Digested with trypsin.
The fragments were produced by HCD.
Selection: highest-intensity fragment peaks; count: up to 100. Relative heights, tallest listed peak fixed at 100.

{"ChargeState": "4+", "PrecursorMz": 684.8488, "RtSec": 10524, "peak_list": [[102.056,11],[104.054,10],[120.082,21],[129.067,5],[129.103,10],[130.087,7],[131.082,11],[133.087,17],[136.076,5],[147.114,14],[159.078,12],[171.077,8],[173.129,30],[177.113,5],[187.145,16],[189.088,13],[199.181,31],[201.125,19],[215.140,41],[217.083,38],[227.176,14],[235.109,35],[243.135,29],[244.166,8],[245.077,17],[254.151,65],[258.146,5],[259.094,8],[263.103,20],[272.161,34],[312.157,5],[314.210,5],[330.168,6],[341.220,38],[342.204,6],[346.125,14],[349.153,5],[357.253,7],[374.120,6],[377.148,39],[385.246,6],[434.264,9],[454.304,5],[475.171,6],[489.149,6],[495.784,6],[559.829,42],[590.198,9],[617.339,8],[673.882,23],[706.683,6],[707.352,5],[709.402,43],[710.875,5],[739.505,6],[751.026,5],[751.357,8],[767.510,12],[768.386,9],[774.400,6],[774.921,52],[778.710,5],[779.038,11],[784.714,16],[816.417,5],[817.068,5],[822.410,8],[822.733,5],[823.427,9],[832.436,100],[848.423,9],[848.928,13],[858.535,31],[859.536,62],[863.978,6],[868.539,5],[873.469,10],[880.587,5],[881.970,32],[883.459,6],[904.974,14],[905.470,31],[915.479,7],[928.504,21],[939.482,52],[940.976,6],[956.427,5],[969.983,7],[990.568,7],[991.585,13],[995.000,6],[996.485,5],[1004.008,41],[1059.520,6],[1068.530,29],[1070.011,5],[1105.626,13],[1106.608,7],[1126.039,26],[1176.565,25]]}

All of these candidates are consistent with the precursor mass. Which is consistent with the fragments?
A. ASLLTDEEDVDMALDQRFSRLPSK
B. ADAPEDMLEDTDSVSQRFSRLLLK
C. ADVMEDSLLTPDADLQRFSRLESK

A. Matched b and y fragment ions: 19 for A, 2 for B and 2 for C.

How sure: secure, 99%
Marked peaks:
| m/z | ion |
|---|---|
| 102.056 | E immonium |
| 104.054 | M immonium |
| 120.082 | F immonium |
| 129.103 | y1-H2O |
| 130.087 | y1-NH3 |
| 131.082 | a2 |
| 147.114 | y1 |
| 159.078 | b2 |
| 173.129 | SL-CO internal |
| 187.145 | LT-CO internal |
| 189.088 | TD-CO internal |
| 199.181 | LL-CO internal |
| 201.125 | SL internal |
| 215.140 | LT internal |
| 217.083 | TD internal |
| 227.176 | LL internal |
| 235.109 | FS internal |
| 244.166 | a3 |
| 245.077 | DE internal |
| 254.151 | b3-H2O |
| 259.094 | EE internal |
| 272.161 | b3 |
| 312.157 | LTD-H2O internal |
| 314.210 | SLL internal |
| 330.168 | LTD internal |
| 346.125 | TDE internal |
| 357.253 | a4 |
| 374.120 | DEE internal |
| 385.246 | b4 |
| 475.171 | TDEE internal |
| 489.149 | DEED internal |
| 559.829 | y9++ |
| 617.339 | y10++ |
| 673.882 | y11++ |
| 709.402 | y12++ |
| 751.026 | y19+++ |
| 751.357 | y19+++ isotope |
| 774.921 | y13++ |
| 784.714 | y20+++ |
| 822.410 | y21+++ |
| 823.427 | y14-H2O++ |
| 832.436 | y14++ |
| 881.970 | y15++ |
| 939.482 | y16++ |
| 956.427 | b9-H2O |
| 995.000 | y17-H2O++ |
| 1004.008 | y17++ |
| 1059.520 | y18-H2O++ |
| 1068.530 | y18++ |
| 1126.039 | y19++ |
| 1176.565 | y20++ |